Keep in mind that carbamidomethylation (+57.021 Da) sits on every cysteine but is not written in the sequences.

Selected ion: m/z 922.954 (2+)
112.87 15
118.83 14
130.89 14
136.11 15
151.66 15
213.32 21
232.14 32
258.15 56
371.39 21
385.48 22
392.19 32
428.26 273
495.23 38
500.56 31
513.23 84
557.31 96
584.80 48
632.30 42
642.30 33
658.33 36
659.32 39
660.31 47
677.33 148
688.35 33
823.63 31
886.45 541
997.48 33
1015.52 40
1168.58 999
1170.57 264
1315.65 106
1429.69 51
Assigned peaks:
  232.14 y2 +GR
  428.26 y4 +PV
  557.31 y5 +E
  688.35 y6 +M
  886.45 y8 +PT
  1168.58 y11 +PGQ
  584.80 y11^2
  1315.65 y12 +F
  658.33 y12^2
  1429.69 y13 +N
  258.15 b3 +SGI
  677.33 b7
  997.48 y9-NH3
  513.23 b6-NH3
  659.32 b7-H2O
  660.31 b7-NH3
Best match: SGIASNFPGQPTMEPVGR (firm)
Modifications: none
Chemical formula: C79H125N23O26S
Share of listed intensity explained: 80%
Bonds covered: 9 of 17
Protein match: Protein FAM9A (FAM9A, Q8IZU1)
Residues: 32-49
Measured neutral mass: 1843.893 Da
Order not shown by the fragments: S1-I3, A4-S5, P8-Q10, P11-T12, P15-V16, G17-R18

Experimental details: The specimen is from Homo sapiens. The method of fragmentation was HCD.